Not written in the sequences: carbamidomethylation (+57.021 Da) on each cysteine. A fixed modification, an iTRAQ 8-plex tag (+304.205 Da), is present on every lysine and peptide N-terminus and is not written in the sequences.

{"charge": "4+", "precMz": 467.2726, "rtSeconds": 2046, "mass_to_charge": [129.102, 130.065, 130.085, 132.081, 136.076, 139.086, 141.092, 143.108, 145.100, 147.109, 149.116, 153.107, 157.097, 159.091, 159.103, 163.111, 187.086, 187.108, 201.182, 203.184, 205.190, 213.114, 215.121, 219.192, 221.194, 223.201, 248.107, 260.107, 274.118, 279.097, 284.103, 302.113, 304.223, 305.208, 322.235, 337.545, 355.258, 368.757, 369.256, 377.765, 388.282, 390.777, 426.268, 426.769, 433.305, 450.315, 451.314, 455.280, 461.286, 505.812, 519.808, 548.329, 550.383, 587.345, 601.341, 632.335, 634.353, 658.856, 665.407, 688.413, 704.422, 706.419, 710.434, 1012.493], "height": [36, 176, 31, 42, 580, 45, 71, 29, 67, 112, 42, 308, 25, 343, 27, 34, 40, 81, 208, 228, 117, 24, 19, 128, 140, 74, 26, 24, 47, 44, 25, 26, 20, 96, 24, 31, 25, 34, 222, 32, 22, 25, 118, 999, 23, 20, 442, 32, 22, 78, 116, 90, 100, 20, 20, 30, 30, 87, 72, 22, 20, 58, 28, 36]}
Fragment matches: 426.769 (b2(2+)), 136.076 (imm. Y), 451.314 (y1), 159.091 (imm. W), 369.256 (b1(2+)), 519.808 (b3(2+)), 550.383 (y2), 305.208 (cleaved tag), 658.856 (b5(2+)), 665.407 (y3), 274.118 (internal DW-28), 279.097 (internal YD), 302.113 (internal DW), 433.305 (y1-18), 601.341 (b4(2+))
Best match: KDWYDVK
Est. probability: 0.90
Formula: C66[13C]21H136N19[15N]3O22
Theoretical neutral mass: 1865.0815 Da
Mass error: -10.8 ppm
Backbone bonds with an ion: 6 of 6
Observed mass: 1865.061 Da
Order taken from the database: none

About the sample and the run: Source species: Capra hircus. Experimental condition: strain: Anhui white goat; material: ovary; itraq mix: prepubertal and pubertal ovaries. Cleaved with trypsin. MS/MS acquired on Q Exactive HF.